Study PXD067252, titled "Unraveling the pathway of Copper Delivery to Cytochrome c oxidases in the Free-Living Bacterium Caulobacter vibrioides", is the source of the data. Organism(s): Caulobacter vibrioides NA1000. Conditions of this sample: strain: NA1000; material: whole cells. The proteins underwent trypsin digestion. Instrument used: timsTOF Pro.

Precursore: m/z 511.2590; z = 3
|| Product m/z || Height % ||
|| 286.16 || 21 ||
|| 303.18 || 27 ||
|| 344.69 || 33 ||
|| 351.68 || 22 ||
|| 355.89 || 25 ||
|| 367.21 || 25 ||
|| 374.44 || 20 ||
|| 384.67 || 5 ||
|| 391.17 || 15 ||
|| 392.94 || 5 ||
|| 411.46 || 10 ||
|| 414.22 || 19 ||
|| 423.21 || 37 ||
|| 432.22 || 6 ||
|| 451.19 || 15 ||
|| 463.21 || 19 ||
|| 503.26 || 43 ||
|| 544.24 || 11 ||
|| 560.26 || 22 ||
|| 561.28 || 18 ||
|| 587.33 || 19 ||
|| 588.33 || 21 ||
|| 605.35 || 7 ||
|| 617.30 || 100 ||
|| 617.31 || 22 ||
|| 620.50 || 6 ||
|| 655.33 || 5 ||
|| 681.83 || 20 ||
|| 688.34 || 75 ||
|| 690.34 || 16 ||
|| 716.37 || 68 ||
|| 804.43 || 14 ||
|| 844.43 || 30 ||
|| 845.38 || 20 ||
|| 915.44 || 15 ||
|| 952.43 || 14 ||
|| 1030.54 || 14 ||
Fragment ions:
- 303.18: y2
- 432.22: y3
- 503.26: y4
- 617.30: y6
- 688.34: y7
- 587.33: b5
- 716.37: b6
- 844.43: b7
Best hit: LGRPYEQAGGAEQR
Posterior probability: 99%
Competing matches: -
PTMs: none; Elemental formula: C64H102N22O22; Monoisotopic mass: 1530.7539 Da; Explained intensity: 43%; Order taken from the database: L1-Y5, Q13-R14